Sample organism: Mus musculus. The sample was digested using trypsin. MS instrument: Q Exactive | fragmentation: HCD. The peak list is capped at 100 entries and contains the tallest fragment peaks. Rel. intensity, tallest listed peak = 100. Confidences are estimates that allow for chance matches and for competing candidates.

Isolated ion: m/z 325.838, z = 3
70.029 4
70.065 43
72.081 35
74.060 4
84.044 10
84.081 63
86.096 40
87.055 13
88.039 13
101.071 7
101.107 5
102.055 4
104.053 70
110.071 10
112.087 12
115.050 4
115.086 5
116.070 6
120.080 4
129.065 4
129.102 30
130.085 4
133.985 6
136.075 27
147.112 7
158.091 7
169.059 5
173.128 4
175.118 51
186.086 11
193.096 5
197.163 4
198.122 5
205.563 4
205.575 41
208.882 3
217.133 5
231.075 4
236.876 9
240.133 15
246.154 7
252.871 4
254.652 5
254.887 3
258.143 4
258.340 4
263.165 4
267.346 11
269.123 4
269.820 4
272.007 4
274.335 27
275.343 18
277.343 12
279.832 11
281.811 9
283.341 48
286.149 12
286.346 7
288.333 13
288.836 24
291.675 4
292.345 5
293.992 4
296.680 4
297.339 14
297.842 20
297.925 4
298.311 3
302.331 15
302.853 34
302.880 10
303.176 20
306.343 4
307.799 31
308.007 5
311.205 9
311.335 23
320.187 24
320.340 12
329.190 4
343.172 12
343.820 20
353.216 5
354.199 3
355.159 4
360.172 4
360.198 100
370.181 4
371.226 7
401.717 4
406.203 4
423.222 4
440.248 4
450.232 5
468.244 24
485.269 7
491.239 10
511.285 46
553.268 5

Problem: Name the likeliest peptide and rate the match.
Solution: KELNMGQR, 99%

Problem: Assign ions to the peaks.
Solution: 84.04 -> immonium E-H2O; 84.08 -> immonium K-NH3; 86.10 -> immonium L/I; 87.06 -> immonium N; 101.07 -> immonium Q; 101.11 -> a1; 102.06 -> immonium E; 104.05 -> immonium M; 112.09 -> immonium R-NH3; 158.09 -> y1-NH3; 175.12 -> y1; 240.13 -> b2-H2O; 258.14 -> b2; 286.15 -> y2-NH3; 303.18 -> y2; 343.17 -> y3-NH3; 353.22 -> b3-H2O; 354.20 -> b3-NH3; 360.20 -> y3; 371.23 -> b3; 468.24 -> b4-NH3; 485.27 -> b4; 491.24 -> y4